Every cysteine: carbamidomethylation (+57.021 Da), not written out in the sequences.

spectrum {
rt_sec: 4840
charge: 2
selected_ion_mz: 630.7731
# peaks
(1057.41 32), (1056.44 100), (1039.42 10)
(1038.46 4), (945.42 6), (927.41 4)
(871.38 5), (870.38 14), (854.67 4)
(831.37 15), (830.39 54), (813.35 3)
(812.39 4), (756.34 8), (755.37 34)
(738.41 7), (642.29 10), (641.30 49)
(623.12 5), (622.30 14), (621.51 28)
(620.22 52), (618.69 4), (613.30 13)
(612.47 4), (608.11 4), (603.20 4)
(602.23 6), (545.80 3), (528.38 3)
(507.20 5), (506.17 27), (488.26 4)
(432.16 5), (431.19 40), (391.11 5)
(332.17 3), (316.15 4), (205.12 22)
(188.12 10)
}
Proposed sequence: VSEDPINDGEW (prob. 99%)
Modified residues: none
Elemental formula: C54H77N13O22
Intensity explained: 91%
Bond coverage: 7 of 10
Measured neutral mass: 1259.532 Da
Order taken from the database: V1-E3, G9-E10
Assigned peaks: 188.12 (y1-NH3), 205.12 (y1), 391.11 (y3), 431.19 (b4), 432.16 (b4 13C), 488.26 (y4-H2O), 506.17 (y4), 507.20 (y4 13C), 528.38 (b5), 602.23 (y5-H2O), 613.30 (a6), 620.22 (y5), 621.51 (precursor-H2O^2+), 641.30 (b6), 642.29 (b6 13C), 738.41 (b7-NH3), 755.37 (b7), 756.34 (b7 13C), 812.39 (y7-H2O), 830.39 (y7), 831.37 (y7 13C), 870.38 (b8), 871.38 (b8 13C), 945.42 (y8), 1038.46 (b10-H2O), 1039.42 (b10-NH3), 1056.44 (b10), 1057.41 (b10 13C)

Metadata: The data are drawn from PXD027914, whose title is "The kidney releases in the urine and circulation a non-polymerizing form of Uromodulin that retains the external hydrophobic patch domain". The sample analysed here came from Homo sapiens. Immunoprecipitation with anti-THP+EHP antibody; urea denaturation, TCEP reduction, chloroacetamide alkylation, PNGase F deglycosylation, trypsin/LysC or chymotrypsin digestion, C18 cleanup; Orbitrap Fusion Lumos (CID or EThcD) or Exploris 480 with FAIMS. Cleavage enzyme: chymotrypsin. Precursor fragmentation: CID. Fragment m/z values are accurate only to about 0.5.